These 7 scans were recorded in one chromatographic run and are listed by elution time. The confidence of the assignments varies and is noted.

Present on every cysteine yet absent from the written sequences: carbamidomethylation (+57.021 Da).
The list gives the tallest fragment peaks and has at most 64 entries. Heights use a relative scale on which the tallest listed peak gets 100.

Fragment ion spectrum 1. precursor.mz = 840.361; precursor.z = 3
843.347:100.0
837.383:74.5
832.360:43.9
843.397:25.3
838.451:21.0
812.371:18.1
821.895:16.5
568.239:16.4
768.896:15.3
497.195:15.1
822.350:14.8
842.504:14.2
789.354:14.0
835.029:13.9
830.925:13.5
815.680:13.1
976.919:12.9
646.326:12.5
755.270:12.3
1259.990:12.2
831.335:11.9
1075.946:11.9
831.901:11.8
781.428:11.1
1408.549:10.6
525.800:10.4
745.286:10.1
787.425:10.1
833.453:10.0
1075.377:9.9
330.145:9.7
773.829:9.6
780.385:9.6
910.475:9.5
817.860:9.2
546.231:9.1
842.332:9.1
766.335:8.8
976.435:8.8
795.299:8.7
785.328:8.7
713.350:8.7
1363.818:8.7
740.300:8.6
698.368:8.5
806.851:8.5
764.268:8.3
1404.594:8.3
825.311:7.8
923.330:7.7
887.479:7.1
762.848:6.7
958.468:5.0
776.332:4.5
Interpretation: THEEASQDSDEDEHQLAADVHR (prob. 60%) / none of these (prob. 40%)
Annotated peaks: 781.428 y7, 976.435 y17(2+), 497.195 b4, 568.239 b5

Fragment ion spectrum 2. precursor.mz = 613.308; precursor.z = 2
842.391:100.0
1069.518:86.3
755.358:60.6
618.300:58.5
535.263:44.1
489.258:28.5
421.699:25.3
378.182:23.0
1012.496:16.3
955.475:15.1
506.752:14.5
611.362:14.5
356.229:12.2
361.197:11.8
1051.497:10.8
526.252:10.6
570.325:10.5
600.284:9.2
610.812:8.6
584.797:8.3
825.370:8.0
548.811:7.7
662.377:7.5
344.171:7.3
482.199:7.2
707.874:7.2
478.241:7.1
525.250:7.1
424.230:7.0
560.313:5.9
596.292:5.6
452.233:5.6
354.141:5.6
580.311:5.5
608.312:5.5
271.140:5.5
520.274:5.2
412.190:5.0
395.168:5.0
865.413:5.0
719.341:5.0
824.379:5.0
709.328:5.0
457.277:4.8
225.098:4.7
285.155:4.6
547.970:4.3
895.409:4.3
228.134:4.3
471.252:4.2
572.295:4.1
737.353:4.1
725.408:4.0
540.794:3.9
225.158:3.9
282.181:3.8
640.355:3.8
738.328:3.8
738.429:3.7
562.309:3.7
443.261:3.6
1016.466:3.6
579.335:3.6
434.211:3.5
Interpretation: GVGGLSHEQWR (prob. 99%)
Annotated peaks: 361.197 y2, 489.258 y3, 618.300 y4, 755.358 y5, 378.182 y5(2+), 842.391 y6, 421.699 y6(2+), 955.475 y7, 478.241 y7(2+), 1012.496 y8, 506.752 y8(2+), 1069.518 y9, 535.263 y9(2+), 584.797 y10(2+), 271.140 b4, 471.252 b6, 608.312 b7, 737.353 b8, 865.413 b9, 1051.497 b10, 526.252 b10(2+), 344.171 y2-NH3, 600.284 y4-H2O, 738.328 y5-NH3, 824.379 y6-H2O, 825.370 y6-NH3, 719.341 b8-H2O, 443.261 a6, 225.098 internal SH, 228.134 internal GGL, 354.141 internal SHE, 395.168 internal HEQ, 482.199 internal SHEQ

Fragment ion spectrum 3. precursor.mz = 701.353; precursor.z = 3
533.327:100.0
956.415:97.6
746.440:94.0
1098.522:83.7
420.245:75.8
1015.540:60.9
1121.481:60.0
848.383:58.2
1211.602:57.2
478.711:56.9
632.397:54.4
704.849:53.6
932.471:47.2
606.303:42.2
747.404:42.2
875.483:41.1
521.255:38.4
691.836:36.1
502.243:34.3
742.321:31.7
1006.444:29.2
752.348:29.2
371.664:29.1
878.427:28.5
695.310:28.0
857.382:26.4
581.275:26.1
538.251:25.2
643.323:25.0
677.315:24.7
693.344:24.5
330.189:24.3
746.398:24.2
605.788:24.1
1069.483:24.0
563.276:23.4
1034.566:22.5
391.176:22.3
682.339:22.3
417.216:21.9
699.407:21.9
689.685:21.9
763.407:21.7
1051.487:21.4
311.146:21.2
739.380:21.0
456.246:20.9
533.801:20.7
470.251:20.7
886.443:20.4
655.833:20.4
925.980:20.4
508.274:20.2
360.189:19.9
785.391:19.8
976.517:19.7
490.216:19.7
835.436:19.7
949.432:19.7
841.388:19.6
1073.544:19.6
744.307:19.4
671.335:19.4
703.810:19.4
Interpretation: SM[+15.9949]GVDHVVDLGTENVISSVK (prob. 99%)
Annotated peaks: 420.245 y4, 533.327 y5, 632.397 y6, 746.440 y7, 875.483 y8, 742.321 b7, 371.664 b7(2+), 841.388 b8, 956.415 b9, 478.711 b9(2+), 1015.540 y10-H2O, 508.274 y10-H2O(2+), 925.980 y18-NH3(2+), 1051.487 b10-H2O, 456.246 internal ENVI

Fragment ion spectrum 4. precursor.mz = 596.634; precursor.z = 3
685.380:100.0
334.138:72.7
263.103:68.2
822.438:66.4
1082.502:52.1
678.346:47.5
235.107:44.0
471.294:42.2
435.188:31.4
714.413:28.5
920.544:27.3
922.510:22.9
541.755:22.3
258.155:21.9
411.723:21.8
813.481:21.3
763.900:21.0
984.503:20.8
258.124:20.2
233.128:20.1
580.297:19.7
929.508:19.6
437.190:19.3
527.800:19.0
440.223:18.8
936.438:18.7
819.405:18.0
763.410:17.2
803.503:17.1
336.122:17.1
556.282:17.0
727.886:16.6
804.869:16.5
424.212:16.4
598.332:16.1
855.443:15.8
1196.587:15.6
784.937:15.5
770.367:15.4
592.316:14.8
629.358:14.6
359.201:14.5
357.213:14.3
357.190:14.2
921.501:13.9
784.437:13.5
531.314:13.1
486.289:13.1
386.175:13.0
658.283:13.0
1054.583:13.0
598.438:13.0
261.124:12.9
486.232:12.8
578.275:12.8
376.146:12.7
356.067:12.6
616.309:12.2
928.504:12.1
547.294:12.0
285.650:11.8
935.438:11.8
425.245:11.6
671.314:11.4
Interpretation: DFAVGDYVVHGPWLGR (prob. 99%)
Annotated peaks: 531.314 y4, 685.380 y6, 822.438 y7, 411.723 y7(2+), 921.501 y8, 592.316 y10(2+), 678.346 y12(2+), 727.886 y13(2+), 763.410 y14(2+), 263.103 b2, 334.138 b3, 235.107 a2, 336.122 internal GDY, 357.190 internal WLG, 435.188 internal VGDY

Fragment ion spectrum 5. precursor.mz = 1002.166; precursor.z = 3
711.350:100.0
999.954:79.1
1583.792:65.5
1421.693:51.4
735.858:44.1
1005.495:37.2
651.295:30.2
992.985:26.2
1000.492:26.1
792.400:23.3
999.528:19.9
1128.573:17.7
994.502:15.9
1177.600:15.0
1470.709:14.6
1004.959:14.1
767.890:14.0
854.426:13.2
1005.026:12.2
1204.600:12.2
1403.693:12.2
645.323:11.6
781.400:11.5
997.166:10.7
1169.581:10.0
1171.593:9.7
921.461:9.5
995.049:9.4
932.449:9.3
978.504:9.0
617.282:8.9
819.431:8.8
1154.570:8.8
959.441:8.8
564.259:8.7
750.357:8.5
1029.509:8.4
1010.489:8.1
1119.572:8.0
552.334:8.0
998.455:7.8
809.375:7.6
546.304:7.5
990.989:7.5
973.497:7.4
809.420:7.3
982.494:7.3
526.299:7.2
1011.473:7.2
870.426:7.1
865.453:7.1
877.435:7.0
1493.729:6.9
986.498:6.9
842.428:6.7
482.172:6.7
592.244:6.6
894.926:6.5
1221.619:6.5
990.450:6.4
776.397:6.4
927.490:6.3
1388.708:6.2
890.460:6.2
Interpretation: SLDFSLPLHTTEEIPNSIM[+15.9949]LVSSSQDK (prob. 90%)
Annotated peaks: 564.259 y5, 651.295 y6, 750.357 y7, 1010.489 y9, 1421.693 y13, 711.350 y13(2+), 767.890 y14(2+), 1470.709 b13, 735.858 b13(2+), 1583.792 b14, 792.400 b14(2+), 1177.600 b21(2+), 1403.693 y13-H2O, 645.323 b6-H2O

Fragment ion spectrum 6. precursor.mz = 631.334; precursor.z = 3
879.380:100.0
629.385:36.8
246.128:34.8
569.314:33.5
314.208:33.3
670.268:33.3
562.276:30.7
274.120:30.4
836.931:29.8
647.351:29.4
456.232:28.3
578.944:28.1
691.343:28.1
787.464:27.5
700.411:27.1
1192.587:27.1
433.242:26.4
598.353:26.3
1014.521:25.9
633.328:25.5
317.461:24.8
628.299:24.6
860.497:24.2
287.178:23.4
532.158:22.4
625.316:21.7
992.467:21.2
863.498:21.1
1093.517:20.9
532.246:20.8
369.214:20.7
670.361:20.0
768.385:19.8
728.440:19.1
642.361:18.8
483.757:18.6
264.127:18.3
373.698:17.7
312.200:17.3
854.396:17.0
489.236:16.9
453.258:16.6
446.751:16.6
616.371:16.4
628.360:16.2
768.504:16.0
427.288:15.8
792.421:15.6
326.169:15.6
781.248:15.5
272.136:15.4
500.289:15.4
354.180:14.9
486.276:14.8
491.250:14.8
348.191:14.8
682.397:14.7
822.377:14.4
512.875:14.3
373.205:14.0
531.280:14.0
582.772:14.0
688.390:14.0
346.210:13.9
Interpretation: SLLICLVTLGEMESAQK (prob. 99%)
Annotated peaks: 346.210 y3, 433.242 y4, 562.276 y5, 822.377 y7, 879.380 y8, 992.467 y9, 1093.517 y10, 1192.587 y11, 314.208 b3, 427.288 b4, 700.411 b6, 569.314 b5-H2O, 682.397 b6-H2O, 486.276 internal ICLV, 500.289 internal LLIC

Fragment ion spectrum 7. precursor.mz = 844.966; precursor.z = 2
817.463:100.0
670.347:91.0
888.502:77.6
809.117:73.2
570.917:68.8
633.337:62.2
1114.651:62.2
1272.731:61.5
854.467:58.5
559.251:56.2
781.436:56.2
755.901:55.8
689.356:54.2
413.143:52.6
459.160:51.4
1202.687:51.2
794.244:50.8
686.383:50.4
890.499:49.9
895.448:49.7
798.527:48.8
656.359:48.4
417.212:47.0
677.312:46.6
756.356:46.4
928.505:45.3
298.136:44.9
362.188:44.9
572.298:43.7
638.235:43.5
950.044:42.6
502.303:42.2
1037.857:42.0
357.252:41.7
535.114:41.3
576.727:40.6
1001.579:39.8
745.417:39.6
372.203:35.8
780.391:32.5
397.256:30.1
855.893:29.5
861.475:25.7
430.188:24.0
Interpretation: SDTIASLLAALMEVVR (prob. 90%)
Annotated peaks: 502.303 y4, 633.337 y5, 817.463 y7, 888.502 y8, 1001.579 y9, 1114.651 y10, 1272.731 y12, 670.347 b7-H2O, 854.467 b9-H2O

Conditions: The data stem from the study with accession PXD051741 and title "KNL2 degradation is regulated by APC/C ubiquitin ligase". Taxon: Arabidopsis thaliana. The study asks how the kinetochore protein KNL2 is degraded in Arabidopsis and tests the role of the APC/C ubiquitin ligase. Tagged KNL2 was affinity-purified from Arabidopsis suspension cells, and the co-purified proteins were identified by gel-based LC-MS/MS to find interaction partners, including ubiquitin-pathway proteins. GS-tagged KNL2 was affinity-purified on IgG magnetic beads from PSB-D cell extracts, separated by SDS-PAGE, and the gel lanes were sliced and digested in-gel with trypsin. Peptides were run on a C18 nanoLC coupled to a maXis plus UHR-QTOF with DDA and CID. Experimental condition: extract: IgG bead affinity purification, in-gel tryptic digest. Peptides were generated by digestion with trypsin. Spectra were acquired on maXis.